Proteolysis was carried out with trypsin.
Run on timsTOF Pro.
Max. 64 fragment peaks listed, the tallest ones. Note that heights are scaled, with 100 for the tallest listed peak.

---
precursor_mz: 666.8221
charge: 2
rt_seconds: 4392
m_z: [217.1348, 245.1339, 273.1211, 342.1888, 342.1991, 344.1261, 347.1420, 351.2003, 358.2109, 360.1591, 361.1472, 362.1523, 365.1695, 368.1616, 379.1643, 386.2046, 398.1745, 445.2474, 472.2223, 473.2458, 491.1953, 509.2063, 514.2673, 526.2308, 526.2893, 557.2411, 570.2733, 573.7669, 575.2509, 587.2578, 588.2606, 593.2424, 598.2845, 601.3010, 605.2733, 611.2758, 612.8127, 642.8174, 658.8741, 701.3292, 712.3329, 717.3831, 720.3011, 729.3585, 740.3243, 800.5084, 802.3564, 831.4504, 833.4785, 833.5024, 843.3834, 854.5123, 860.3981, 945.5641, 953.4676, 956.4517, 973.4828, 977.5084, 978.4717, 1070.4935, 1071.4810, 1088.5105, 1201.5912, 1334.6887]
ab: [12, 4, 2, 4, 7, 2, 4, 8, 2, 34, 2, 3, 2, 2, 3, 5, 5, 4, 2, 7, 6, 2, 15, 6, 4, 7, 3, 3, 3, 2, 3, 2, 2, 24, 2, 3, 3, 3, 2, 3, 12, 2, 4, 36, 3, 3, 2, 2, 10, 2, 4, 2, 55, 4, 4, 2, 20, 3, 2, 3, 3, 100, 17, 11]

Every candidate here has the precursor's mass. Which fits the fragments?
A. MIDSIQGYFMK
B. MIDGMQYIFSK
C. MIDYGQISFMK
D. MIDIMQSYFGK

D.

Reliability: very high
Interpreted peaks:
y3 351.2003
y4 514.2673
y5 601.3010
y6 729.3585
y7 860.3981
y8 973.4828
y9 1088.5105
y10 1201.5912
b2 245.1339
b3 360.1591
b4 473.2458
y6-NH3 712.3329
y8-NH3 956.4517
y9-H2O 1070.4935
y9-NH3 1071.4810
b7-NH3 802.3564
a2 217.1348
a4 445.2474
int(MQS) 347.1420
int(YFG) 368.1616
int(QSY) 379.1643
int(SYF) 398.1745
int(QSYF) 526.2308